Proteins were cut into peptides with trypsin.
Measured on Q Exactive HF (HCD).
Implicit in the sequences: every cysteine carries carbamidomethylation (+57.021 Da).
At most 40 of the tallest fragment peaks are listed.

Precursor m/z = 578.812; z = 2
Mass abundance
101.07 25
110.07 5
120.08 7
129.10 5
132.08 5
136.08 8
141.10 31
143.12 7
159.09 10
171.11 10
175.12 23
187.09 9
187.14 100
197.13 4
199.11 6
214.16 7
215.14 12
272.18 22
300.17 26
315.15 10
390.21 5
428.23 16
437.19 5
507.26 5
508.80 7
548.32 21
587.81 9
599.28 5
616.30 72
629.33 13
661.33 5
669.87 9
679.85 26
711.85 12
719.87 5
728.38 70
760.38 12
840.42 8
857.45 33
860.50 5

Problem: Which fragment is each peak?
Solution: 175.12 (y1 +R); 390.21 (y3 +QS); 616.30 (y5 +PE); 857.45 (y7 +QI); 300.17 (b2 +LW); 428.23 (b3 +Q); 599.28 (y5-NH3); 840.42 (y7-NH3); 272.18 (a2); 101.07 (Q immonium); 159.09 (W immonium)

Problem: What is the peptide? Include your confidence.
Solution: LWQIPEQSR [very strong]

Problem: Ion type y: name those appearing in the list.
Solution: y1, y3, y5 and y7.